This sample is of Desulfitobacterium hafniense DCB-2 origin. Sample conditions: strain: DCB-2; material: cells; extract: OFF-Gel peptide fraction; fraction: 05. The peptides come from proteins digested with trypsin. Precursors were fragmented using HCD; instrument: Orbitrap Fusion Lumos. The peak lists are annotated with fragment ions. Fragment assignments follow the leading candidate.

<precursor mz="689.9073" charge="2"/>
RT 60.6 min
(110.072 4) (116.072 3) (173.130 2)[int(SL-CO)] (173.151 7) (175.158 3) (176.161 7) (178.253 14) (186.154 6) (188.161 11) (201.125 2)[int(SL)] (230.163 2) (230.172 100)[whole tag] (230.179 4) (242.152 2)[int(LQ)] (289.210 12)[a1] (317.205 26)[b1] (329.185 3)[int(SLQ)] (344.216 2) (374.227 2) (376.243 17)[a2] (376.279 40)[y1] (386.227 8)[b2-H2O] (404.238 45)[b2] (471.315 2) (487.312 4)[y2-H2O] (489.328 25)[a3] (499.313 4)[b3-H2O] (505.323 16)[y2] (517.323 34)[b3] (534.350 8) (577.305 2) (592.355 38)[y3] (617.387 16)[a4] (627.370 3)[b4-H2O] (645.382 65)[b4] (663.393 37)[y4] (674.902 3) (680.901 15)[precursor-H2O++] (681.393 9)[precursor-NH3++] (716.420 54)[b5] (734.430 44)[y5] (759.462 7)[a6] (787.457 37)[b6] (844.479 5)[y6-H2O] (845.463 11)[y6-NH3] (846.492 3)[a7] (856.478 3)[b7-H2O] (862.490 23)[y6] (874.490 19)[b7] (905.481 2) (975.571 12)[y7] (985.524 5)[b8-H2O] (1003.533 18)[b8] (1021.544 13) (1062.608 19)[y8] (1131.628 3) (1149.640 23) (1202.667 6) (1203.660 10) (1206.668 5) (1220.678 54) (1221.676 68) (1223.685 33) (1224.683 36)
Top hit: [TMT6plex]-SSLQAASEK[TMT6plex]
Probability: 0.99
Runners-up: none in contention
Formula: C53[13C]8H105N13[15N]2O20
Explained intensity: 70%
Cleavages seen: 8 of 8
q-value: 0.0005
Source protein: Putative cell wall binding repeat 2-containing protein (Dhaf_4482, B8FWI5)
Precursor neutral mass: 1377.800 Da